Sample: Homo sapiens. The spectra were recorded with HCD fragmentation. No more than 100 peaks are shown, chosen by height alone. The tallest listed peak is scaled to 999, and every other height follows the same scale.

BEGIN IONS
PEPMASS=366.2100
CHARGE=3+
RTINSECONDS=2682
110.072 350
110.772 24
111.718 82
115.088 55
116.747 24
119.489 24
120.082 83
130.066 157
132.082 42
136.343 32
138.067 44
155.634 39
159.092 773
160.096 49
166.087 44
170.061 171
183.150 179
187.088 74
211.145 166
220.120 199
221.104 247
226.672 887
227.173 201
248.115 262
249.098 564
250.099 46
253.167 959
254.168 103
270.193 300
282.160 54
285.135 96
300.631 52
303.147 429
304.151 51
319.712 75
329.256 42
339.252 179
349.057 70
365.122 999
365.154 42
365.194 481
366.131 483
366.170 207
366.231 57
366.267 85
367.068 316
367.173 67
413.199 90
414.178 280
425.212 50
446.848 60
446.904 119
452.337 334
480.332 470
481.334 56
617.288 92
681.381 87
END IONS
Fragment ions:
110.07 imm. H
120.08 imm. F
159.09 imm. W
160.10 imm. W iso1
166.09 y1
183.15 PL-28 internal
211.15 PL internal
253.17 b2-17
254.17 b2-17 iso1
270.19 b2
285.14 y2-18
300.63 y4-17^2
303.15 y2
304.15 y2 iso1
339.25 a3
414.18 y3-17
452.34 a4
480.33 b4
481.33 b4 iso1
617.29 y4
Match: IRPLWQHF
Confidence: 0.90
Could also be: none close
Modifications: none
Chemical formula: C54H77N15O10
Backbone bonds with an ion: 4 of 7
Source protein: ADP-ribosylation factor-like protein 17 (ARL17A, Q8IVW1)
Location: 74-81
Residues whose order the peaks leave open: I1-R2, P3-L4, W5-Q6